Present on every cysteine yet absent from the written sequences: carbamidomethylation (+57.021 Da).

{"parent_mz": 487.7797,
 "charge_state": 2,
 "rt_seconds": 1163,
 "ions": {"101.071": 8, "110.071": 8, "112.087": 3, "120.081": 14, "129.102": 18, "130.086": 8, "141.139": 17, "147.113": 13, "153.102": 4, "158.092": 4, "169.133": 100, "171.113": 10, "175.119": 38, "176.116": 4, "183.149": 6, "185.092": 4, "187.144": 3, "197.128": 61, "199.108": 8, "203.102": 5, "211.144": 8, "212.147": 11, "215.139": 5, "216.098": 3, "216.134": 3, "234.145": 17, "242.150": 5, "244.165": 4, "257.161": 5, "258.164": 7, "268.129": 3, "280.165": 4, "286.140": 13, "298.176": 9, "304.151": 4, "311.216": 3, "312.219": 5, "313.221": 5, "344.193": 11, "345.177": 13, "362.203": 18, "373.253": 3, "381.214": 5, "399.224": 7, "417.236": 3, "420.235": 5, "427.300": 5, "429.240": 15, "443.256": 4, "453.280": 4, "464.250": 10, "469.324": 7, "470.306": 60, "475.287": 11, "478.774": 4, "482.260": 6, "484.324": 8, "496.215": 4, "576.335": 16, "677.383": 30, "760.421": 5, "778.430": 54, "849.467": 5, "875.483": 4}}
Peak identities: 147.113 [y1]; 234.145 [y2]; 362.203 [y3]; 475.287 [y4]; 576.335 [y5]; 677.383 [y6]; 778.430 [y7]; 849.467 [y8]; 197.128 [b2]; 298.176 [b3]; 399.224 [b4]; 129.102 [y1-18]; 130.086 [y1-17]; 216.134 [y2-18]; 344.193 [y3-18]; 345.177 [y3-17]; 760.421 [y7-18]; 280.165 [b3-18]; 381.214 [b4-18]; 482.260 [b5-18]; 169.133 [a2]; 478.774 [precursor-18^2]; 185.092 [internal TT-18]; 187.144 [internal TI-28]; 203.102 [internal TT]; 215.139 [internal TI]; 216.098 [internal QS]; 242.150 [internal IQ]; 286.140 [internal TTT-18]; 304.151 [internal TTT]; 417.236 [internal TTTI]; 101.071 [imm. Q]
Best candidate: (+26.02)-VATTTIQSK, 85%
Monoisotopic mass: 973.5444 Da; Matched intensity: 61%; Bonds covered: 8 of 8; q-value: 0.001; Protein's organism: Mus musculus

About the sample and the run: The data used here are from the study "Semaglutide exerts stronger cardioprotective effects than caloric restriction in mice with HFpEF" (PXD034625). The sample material stems from Mus musculus. Sample conditions: material: blood plasma. Enzyme: trypsin. The spectra were recorded with HCD fragmentation.